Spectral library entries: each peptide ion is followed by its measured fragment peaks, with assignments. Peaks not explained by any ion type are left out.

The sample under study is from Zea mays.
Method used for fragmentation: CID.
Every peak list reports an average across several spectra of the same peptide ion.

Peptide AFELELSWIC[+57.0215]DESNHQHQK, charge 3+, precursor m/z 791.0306
191.11,8.79 = a2
219.11,16.75 = b2
277.11,8.72 = internal-FE
348.15,52.73 = b3
372.17,7.93 = internal-ELE
390.20,6.84 = internal-FEL
433.24,8.12 = a4
461.23,22.77 = b4
519.24,5.85 = internal-FELE
562.28,13.70 = a5
572.27,9.01 = b5-18
590.27,43.77 = b5
641.76,17.98 = y10(2+)
675.36,8.29 = a6
698.30,27.98 = y11(2+)
703.36,22.94 = b6
718.32,7.90 = y17(3+)
767.34,10.30 = y18(3+)
834.85,100.00 = y13(2+)
878.41,7.15 = y7
882.88,7.73 = y14-17(2+)
891.39,80.81 = y14(2+)
946.91,12.43 = y15-18(2+)
947.41,17.49 = y15-17(2+)
955.91,85.01 = y15(2+)
1003.94,7.64 = y16-17(2+)
1012.45,83.54 = y16(2+)
1067.97,11.98 = y17-18(2+)
1068.47,19.17 = y17-17(2+)
1076.97,69.14 = y17(2+)
1122.48,6.43 = y9
1282.50,7.59 = y10
Probability correct: 99%

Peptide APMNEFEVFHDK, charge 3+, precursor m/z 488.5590
285.13,8.89 = internal-FH
343.14,14.17 = internal-PMN
399.19,54.93 = y3
472.18,18.58 = internal-PMNE
543.21,51.76 = b5
546.26,84.91 = y4
582.76,14.71 = y9(2+)
583.27,9.99 = y9(2+) iso1
645.33,100.00 = y5
696.80,17.52 = y11(2+)
748.28,27.22 = internal-PMNEFE
756.36,15.54 = y6-18
774.37,42.02 = y6
921.43,13.64 = y7
1050.48,14.26 = y8
1164.52,16.66 = y9
Probability correct: 99%

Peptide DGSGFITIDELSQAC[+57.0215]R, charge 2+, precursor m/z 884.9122
406.18,20.87 = y3
436.18,28.34 = a5
464.17,61.67 = b5
534.24,25.04 = y4
549.26,25.68 = a6
559.24,14.24 = b6-18
577.25,68.80 = b6
621.27,58.52 = y5
653.32,12.03 = y11(2+)
660.29,37.21 = b7-18
678.30,36.16 = b7
734.35,28.63 = y6
773.37,46.07 = b8-18
791.38,23.10 = b8
863.39,33.59 = y7
875.90,35.08 = parent-18(2+)
978.42,96.75 = y8
1035.45,12.82 = b10
1091.50,48.19 = y9
1148.53,11.19 = b11
1192.55,100.00 = y10
1305.64,19.18 = y11
Probability correct: 99%

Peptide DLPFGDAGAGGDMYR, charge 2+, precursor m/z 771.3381
201.12,5.92 = a2
245.12,2.35 = internal-PF
417.17,8.23 = internal-PFGD
473.23,3.06 = b4
488.20,5.32 = internal-PFGDA
530.25,3.84 = b5
641.26,2.70 = y5
657.27,100.00 = y13(2+)
698.28,13.53 = y6
716.31,3.77 = b7
762.32,2.55 = parent-18(2+)
769.31,6.58 = y7
773.34,6.38 = b8
826.34,25.71 = y8
844.36,3.32 = b9
897.38,11.02 = y9
1012.39,4.14 = y10
1069.42,19.20 = y11
1216.49,4.44 = y12
1313.54,7.21 = y13
1314.56,5.16 = y13 iso1
Probability correct: 99%

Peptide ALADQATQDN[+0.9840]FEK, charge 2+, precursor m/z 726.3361
256.16,11.67 = b3
371.19,22.89 = b4
386.16,17.81 = internal-ADQA
423.22,15.46 = y3
482.22,9.55 = b5-17
499.24,28.32 = b5
538.24,42.64 = y4
541.23,12.98 = y9(2+)
553.25,8.93 = b6-17
570.28,32.29 = b6
598.75,11.07 = y10(2+)
625.26,15.68 = y11-18(2+)
625.76,20.66 = y11-17(2+)
634.27,35.41 = y11(2+)
653.27,42.72 = y5
653.31,9.30 = b7-18
671.33,14.38 = b7
690.81,15.54 = y12(2+)
717.32,21.91 = parent-18(2+)
717.82,27.30 = parent-17(2+)
764.30,9.48 = y6-17
781.32,44.90 = y6
799.38,8.90 = b8
864.36,7.55 = y7-18
882.37,100.00 = y7
914.41,11.14 = b9
935.40,9.05 = y8-18
953.41,98.86 = y8
1029.43,6.40 = b10
1063.45,6.46 = y9-18
1064.44,17.51 = y9-17
1081.47,30.99 = y9
1196.49,43.32 = y10
1249.52,5.87 = y11-18
1250.50,9.02 = y11-17
1267.53,48.80 = y11
Probability correct: 99%